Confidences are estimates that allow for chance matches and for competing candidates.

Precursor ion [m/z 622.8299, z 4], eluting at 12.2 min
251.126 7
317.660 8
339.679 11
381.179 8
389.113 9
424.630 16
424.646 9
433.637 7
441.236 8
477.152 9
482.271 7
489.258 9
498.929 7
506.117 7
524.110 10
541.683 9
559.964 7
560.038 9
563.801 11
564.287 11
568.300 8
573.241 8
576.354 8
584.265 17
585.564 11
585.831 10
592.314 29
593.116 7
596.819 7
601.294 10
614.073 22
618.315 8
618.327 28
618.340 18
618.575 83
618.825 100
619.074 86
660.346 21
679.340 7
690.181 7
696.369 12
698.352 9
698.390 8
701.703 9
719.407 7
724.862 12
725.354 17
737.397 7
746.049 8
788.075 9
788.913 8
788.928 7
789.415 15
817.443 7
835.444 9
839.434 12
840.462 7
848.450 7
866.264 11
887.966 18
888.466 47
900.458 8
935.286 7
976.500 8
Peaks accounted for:
  559.964 y14 3+
  584.265 b5-NH3
  592.314 y15 3+
  601.294 b5
  618.327 p-H2O 4+
  618.575 p-NH3 4+
  618.825 p-NH3 4+ isotope
  619.074 p-NH3 4+ 2nd isotope
  660.346 y11 2+
  696.369 b6-H2O
  701.703 y18 3+
  719.407 y6
  724.862 y12 2+
  788.913 y13 2+
  839.434 y14 2+
  848.450 y7
  887.966 y15 2+
  976.500 y8
Interpretation: QEKNTLPTKETIEQEKRSEIS - 0.99
Theoretical neutral mass: 2487.2817 Da
Species: Mus musculus

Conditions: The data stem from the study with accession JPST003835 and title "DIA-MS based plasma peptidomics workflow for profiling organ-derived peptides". Sample organism: Mus musculus. Experimental condition: material: kidney; extract: endogenous peptide extract. Enzyme field: none; sample not digested. Instrument: timsTOF HT.